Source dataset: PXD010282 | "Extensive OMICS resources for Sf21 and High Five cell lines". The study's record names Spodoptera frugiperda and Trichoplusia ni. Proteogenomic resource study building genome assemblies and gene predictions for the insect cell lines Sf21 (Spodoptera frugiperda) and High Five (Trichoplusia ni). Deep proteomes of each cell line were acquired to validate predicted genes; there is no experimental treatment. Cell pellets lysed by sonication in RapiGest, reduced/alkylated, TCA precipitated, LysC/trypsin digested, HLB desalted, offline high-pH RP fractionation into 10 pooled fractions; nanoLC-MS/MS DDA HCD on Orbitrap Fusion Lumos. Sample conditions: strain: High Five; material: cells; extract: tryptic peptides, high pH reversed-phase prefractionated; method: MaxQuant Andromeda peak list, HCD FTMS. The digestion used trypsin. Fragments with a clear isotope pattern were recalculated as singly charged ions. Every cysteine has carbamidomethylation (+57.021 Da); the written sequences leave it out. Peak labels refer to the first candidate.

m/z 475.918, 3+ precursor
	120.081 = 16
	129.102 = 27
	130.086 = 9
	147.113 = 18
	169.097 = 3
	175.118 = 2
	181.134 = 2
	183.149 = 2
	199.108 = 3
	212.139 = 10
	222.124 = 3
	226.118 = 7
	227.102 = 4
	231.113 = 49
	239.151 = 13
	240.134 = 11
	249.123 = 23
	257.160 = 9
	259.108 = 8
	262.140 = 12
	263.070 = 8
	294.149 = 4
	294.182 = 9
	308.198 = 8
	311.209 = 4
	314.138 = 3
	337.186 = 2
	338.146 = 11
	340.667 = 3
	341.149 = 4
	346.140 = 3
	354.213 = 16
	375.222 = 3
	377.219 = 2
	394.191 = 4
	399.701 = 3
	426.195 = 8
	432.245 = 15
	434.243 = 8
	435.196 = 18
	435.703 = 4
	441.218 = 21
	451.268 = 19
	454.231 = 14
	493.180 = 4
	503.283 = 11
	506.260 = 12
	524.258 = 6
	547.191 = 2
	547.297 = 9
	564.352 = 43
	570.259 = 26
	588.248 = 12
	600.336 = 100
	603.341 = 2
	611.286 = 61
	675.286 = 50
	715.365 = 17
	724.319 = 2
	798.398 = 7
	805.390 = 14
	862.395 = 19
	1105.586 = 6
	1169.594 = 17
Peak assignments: [(600.336, "y6"), (564.352, "b5"), (129.102, "y1-H2O"), (570.259, "internal PPIM(ox)D"), (451.268, "b4"), (862.395, "y8"), (147.113, "y1"), (1169.594, "y11"), (715.365, "y7"), (120.081, "b2-H2O^2"), (354.213, "b3"), (432.245, "y4"), (454.231, "internal PAGLD"), (239.151, "b2-H2O"), (262.140, "y2"), (240.134, "b2-NH3"), (503.283, "y5"), (257.160, "b2"), (130.086, "y1-NH3"), (308.198, "internal PPI"), (434.243, "b4-NH3"), (263.070, "internal M(ox)D"), (226.118, "internal QP"), (798.398, "y8-CH4SO"), (1105.586, "y11-CH4SO"), (341.149, "internal DPAG"), (169.097, "b3-NH3^2"), (375.222, "y3"), (337.186, "b3-NH3")]
Proposed peptide: KQPPIM(ox)DPAGLDK, almost certain
Formula: C62H104N16O20S
Explained intensity: 55%
Protein match: Succinate dehydrogenase [ubiquinone] iron-sulfur subunit, mitochondrial (LOC113494956, A0A7E5VLX4)
Organism: Trichoplusia ni
Residues whose order the peaks leave open: K1-Q2